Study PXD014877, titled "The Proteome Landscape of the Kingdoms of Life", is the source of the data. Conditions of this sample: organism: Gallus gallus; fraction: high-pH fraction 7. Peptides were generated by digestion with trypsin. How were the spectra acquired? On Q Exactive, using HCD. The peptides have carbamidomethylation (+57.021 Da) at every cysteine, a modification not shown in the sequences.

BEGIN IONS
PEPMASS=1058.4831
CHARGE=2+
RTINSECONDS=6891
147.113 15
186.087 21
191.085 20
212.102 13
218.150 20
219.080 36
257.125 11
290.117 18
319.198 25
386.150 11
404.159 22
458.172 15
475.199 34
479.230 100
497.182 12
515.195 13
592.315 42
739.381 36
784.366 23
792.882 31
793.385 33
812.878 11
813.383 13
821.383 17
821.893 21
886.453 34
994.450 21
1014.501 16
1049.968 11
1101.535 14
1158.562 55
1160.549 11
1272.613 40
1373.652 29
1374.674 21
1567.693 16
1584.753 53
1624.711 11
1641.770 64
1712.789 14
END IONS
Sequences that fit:
- SMANAGPNTNGSQFFICTAK - 99%
Chemical formula: C89H138N26O30S2
Calculated mass: 2114.9514 Da
Explained intensity: 89%
Backbone bonds with an ion: 17 of 19
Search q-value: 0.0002
Measured neutral mass: 2114.952 Da
Termini: one end was not made by the enzyme
Labelled peaks: y4 at 479.23 | y15 at 1641.77 | y10 at 1158.56 | y14 at 1584.75 | y5 at 592.32 | y11 at 1272.61 | y6 at 739.38 | b2 at 219.08 | y7 at 886.45 | b5 at 475.20 | y14++ iso1 at 793.39 | y14++ at 792.88 | y12 at 1373.65 | y3 at 319.20 | y14-NH3++ at 784.37 | b4 at 404.16 | internal AN at 186.09 | y2 at 218.15 | a2 at 191.09 | b3 at 290.12 | y15++ at 821.38 | y8 at 1014.50 | b5-NH3 at 458.17 | y1 at 147.11 | y9 at 1101.54 | y16 at 1712.79 | y15-NH3++ iso1 at 813.38 | b6-NH3 at 515.20 | internal PN at 212.10 | b4-H2O at 386.15 | y15-NH3++ at 812.88 | precursor-NH3++ at 1049.97 | internal ANA at 257.13